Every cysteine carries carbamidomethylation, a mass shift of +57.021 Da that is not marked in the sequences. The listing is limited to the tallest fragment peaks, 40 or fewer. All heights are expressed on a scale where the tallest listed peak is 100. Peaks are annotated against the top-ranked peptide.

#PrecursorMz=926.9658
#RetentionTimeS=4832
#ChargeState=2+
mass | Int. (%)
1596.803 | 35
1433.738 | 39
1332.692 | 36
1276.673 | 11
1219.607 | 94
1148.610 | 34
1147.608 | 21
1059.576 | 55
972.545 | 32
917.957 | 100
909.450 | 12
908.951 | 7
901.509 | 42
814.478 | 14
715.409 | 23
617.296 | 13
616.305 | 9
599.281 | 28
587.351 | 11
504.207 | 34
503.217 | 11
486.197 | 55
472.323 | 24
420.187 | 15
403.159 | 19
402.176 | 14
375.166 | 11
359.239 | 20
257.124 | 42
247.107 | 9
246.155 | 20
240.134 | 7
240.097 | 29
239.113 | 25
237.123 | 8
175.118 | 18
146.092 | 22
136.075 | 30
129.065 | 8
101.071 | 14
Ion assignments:
175.118: y1
246.155: y2
359.239: y3
472.323: y4
587.351: y5
715.409: y6
814.478: y7
901.509: y8
972.545: y9
1059.576: y10
1219.607: y11
1332.692: y12
1433.738: y13
1596.803: y14
257.124: b2
420.187: b3
239.113: b2-H2O
240.097: b2-NH3
402.176: b3-H2O
403.159: b3-NH3
504.207: b4-NH3
616.305: b5-H2O
617.296: b5-NH3
101.071: a1
917.957: prec-H2O^2
375.166: internal TLC
136.075: imm. Y
Peptide: QQYTLCSASVQDIIAR (almost certain, 99%)
PTMs: only the fixed ones
Formula: C78H129N23O27S
Monoisotopic mass: 1851.9149 Da
Matched intensity: 78%
Cleavages seen: 14 of 15
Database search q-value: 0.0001
Protein: Alpha-1,4 glucan phosphorylase (AXG93_4145s1050, A0A176WM91)
Species: Marchantia polymorpha
Residues the ladder does not order: none

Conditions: The specimen is from Marchantia polymorpha. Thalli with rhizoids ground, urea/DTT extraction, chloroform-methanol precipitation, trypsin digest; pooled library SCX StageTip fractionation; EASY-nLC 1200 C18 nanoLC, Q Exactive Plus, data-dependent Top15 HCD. The digesting enzyme was trypsin. For these measurements the instrument was Q Exactive Plus and fragmentation was done by HCD.